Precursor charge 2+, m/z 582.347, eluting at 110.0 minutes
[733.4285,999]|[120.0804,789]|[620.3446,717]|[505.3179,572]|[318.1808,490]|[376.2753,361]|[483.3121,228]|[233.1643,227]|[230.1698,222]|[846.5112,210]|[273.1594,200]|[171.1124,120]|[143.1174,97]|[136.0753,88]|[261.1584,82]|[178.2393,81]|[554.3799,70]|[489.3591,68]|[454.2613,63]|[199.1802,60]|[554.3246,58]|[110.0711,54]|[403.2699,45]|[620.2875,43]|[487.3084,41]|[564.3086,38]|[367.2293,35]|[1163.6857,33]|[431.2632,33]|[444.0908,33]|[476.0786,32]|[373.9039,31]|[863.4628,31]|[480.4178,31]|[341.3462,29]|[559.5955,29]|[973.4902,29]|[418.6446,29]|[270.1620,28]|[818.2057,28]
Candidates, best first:
#1 GLFIIDEK(tmt)	confident
PTMs: a TMT 6/10/11-plex tag on K8
Calculated mass: 1162.6801 Da
Bonds covered: 6 of 7
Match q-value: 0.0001
Measured neutral mass: 1162.679 Da
Order taken from the database: G1-L2
Ions assigned: 376.2753 y_1+, 505.3179 y_2+, 620.3446 y_3+, 733.4285 y_4+, 846.5112 y_5+, 171.1124 b_2+, 318.1808 b_3+, 431.2632 b_4+, 487.3084 y_2-H2O+, 143.1174 a_2+, 403.2699 a_4+, 1163.6857 p+, 233.1643 int. LF-CO, 261.1584 int. LF, 120.0804 Imm-F, 230.1698 intact tag

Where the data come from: The analysed material came from Felis catus. Recorded for this sample: material: kidney medulla. Proteins were digested with trypsin. Spectra from Orbitrap Fusion Lumos.